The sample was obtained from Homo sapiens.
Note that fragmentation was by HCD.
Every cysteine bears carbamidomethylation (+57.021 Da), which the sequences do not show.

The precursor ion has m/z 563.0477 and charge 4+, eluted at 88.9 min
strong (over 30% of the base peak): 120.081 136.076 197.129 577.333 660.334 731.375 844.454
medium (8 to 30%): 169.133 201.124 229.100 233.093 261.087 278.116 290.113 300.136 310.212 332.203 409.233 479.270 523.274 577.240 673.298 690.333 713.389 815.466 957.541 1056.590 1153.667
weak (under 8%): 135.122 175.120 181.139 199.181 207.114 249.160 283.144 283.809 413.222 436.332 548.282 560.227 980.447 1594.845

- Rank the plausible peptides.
  YNPMALYGSVPVLLAHNPHR (prob. 99%)

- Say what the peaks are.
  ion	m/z
imm. Y	136.076
internal-VP-CO	169.133
y1	175.120
internal-VP	197.129
internal-PM	229.100
b2-NH3	261.087
b2	278.116
internal-PMA	300.136
internal-PVL	310.212
y3	409.233
internal-PMAL	413.222
y8^2+	479.270
y4	523.274
b5-NH3	560.227
b5	577.240
y10^2+	577.333
y5	660.334
b6-NH3	673.298
b6	690.333
y6	731.375
y7	844.454
y8	957.541
y9	1056.590
y10	1153.667

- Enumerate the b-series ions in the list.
  b2, b5 and b6.

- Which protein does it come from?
  Neutral alpha-glucosidase AB (GANAB, Q14697), residues 290 to 309.

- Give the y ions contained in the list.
  y1, y3, y4, y5, y6, y7, y8, y9 and y10.